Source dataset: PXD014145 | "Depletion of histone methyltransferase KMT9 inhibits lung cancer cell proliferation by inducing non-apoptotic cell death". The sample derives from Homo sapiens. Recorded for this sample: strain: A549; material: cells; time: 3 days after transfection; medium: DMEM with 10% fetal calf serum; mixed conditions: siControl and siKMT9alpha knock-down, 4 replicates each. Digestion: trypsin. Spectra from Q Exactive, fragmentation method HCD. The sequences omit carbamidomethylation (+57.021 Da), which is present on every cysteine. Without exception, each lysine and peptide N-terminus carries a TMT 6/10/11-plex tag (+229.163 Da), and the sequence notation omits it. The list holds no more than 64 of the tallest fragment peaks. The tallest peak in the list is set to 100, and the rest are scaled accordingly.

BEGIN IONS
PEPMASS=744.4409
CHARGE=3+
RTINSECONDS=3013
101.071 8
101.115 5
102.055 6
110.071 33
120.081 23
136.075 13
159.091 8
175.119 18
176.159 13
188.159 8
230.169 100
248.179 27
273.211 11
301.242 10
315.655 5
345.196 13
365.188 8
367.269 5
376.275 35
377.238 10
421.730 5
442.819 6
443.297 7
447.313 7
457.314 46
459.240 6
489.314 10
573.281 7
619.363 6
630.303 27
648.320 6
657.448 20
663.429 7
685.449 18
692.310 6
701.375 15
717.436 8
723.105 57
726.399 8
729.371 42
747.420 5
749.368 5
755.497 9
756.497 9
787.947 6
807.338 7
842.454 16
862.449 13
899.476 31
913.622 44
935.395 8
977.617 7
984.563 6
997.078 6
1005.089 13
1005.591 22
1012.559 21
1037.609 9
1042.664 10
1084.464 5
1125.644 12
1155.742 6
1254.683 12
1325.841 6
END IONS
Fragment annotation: 376.275 y1 +K | 367.269 y2++ +K | 977.617 y4 +PM[+15.9949] | 489.314 y4++ | 345.196 b1 +D | 459.240 b2 +N | 573.281 b3 +N | 630.303 b4 +G | 729.371 b5 +V | 842.454 b6 +I | 899.476 b7 +G | 1012.559 b8 +L | 1125.644 b9 +L | 1254.683 b10 +E | 913.622 y4-CH4SO | 457.314 y4-CH4SO++ | 1042.664 y5-CH4SO | 1155.742 y6-CH4SO | 701.375 a5 | 984.563 a8 | 723.105 p-CH4SO+++ | 102.055 imm(E) | 230.169 intact tag
Candidate sequences:
  DNNGVIGLLEPM[+15.9949]KK: 99%
Modifications: oxidation on M12
Calculated mass: 2230.2964 Da
Precursor mass error: +2.0 ppm
Share of listed intensity explained: 56%
Organism: Homo sapiens
Order not fixed by the main ion series: P11-M12